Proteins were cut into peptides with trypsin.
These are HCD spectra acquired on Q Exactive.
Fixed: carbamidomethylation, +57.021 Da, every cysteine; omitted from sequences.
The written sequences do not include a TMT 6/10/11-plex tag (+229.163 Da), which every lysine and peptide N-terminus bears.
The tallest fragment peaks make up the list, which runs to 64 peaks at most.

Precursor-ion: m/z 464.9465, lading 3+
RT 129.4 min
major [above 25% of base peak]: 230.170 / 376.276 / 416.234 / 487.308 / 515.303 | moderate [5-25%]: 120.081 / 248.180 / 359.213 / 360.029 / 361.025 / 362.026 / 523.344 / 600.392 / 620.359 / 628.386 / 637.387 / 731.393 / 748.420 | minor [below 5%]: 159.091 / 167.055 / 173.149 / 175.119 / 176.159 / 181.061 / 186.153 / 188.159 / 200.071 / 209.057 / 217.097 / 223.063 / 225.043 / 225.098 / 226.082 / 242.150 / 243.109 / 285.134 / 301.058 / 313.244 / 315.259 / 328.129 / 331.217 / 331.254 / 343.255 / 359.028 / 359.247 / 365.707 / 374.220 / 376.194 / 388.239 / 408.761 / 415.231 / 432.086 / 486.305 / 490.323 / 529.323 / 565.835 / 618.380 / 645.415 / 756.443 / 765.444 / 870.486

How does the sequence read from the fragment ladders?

The precursor's neutral mass is 1391.818 Da, given m/z 464.9465 and charge 3+.

From the C-terminus, the y series, with water plus one proton (19.018) as its origin:
y1 376.276: +357.258 = K(+229.16)
y2 523.344: +147.068 = F
y3 637.387: +114.043 = N
y4 765.444: +128.057 = Q
Step from the final y ion to the whole peptide (MH+): 627.38 = a gap, not read here

b ions in order from the N-terminus, measured from a proton (1.007):
b1 359.213: +358.206 = E with the terminal +229.16
b2 416.234: +57.021 = G
b3 515.303: +99.069 = V
b4 628.386: +113.083 = L/I
b5 756.443: +128.057 = Q
b6 870.486: +114.043 = N
From the end of the b ladder to the whole peptide (MH+, less water): 504.33 = a gap (could be F + K(+229.16), in either order)

This spectrum was matched to EGVIQNFK, which has a computed mass of 1391.818 Da. Telling L from I takes more than these masses.

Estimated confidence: almost certain, 99%
Labelled peaks: 376.276 -> y1 | 523.344 -> y2 | 637.387 -> y3 | 765.444 -> y4 | 359.213 -> b1 | 416.234 -> b2 | 515.303 -> b3 | 628.386 -> b4 | 756.443 -> b5 | 870.486 -> b6 | 359.247 -> y1-NH3 | 620.359 -> y3-NH3 | 748.420 -> y4-NH3 | 331.217 -> a1 | 388.239 -> a2 | 487.308 -> a3 | 600.392 -> a4 | 242.150 -> int(IQ) | 243.109 -> int(QN) | 120.081 -> imm. F | 230.170 -> cleaved tag